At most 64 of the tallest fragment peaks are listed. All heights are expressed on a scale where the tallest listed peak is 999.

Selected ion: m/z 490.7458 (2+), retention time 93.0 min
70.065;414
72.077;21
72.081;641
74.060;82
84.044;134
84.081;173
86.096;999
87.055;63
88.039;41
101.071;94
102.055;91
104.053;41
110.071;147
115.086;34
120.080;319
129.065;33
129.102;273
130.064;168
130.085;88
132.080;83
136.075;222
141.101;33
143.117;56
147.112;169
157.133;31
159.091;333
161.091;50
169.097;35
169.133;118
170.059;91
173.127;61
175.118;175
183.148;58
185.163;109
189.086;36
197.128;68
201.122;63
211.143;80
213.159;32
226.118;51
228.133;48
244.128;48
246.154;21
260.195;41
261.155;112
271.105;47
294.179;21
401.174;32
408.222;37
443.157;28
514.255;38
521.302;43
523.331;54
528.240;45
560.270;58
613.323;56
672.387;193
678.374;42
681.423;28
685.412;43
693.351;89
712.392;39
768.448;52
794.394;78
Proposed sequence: WTGDLFNK, very high, 99%
Modified residues: none
Precursor mass error: +0.7 ppm
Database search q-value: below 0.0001
Observed mass: 979.477 Da
Order not shown by the fragments: G3-D4
Fragment assignments:
y1 147.112
y2 261.155
y3 408.222
y4 521.302
y6 693.351
y7 794.394
y1-18 129.102
y1-17 130.085
y2-17 244.128
immonium T 74.060
immonium K-17 84.081
immonium L/I 86.096
immonium N 87.055
immonium D 88.039
immonium F 120.080
immonium W 159.091

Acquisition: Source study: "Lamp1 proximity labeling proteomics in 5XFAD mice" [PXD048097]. Biological source: Mus musculus. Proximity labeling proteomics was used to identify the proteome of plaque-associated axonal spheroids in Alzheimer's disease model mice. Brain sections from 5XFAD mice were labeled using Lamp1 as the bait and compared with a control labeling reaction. Proteins were digested with trypsin. Fragmentation by HCD; spectra measured on Q Exactive.